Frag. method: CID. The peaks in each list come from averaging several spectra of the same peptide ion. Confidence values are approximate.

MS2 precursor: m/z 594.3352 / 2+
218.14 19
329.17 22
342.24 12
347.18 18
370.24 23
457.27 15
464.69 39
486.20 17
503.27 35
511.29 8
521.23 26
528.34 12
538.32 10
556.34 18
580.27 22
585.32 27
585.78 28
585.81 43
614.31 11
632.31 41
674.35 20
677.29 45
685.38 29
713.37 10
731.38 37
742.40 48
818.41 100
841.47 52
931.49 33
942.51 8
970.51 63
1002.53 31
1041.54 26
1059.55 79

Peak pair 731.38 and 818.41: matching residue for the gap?
Gap of 87.03 observed, consistent with residue mass 87.03 for serine (S).

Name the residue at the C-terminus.
Lysine, K.

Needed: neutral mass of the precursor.
1186.656 Da = 2 × (m/z − 1.00728).

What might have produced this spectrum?
- KGALSVEGVEAK - 99%

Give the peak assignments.
  218.14 y2
  347.18 y3
  503.27 y5
  632.31 y6
  731.38 y7
  818.41 y8
  931.49 y9
  1002.53 y10
  1059.55 y11
  370.24 b4
  457.27 b5
  556.34 b6
  685.38 b7
  742.40 b8
  841.47 b9
  970.51 b10
  1041.54 b11
  329.17 y3-H2O
  614.31 y6-H2O
  713.37 y7-H2O
  538.32 b6-H2O
  342.24 a4
  528.34 a6
  942.51 a10
  585.32 prec-H2O++
  585.81 prec-NH3++

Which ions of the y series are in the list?
y2, y3, y5, y6, y7, y8, y9, y10 and y11.

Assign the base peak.
The ion at m/z 818.41 is y8, corresponding to the last 8 residues (SVEGVEAK), charge 1+.

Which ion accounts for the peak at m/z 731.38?
The ion at m/z 731.38 is y7, corresponding to the last 7 residues (VEGVEAK), charge 1+.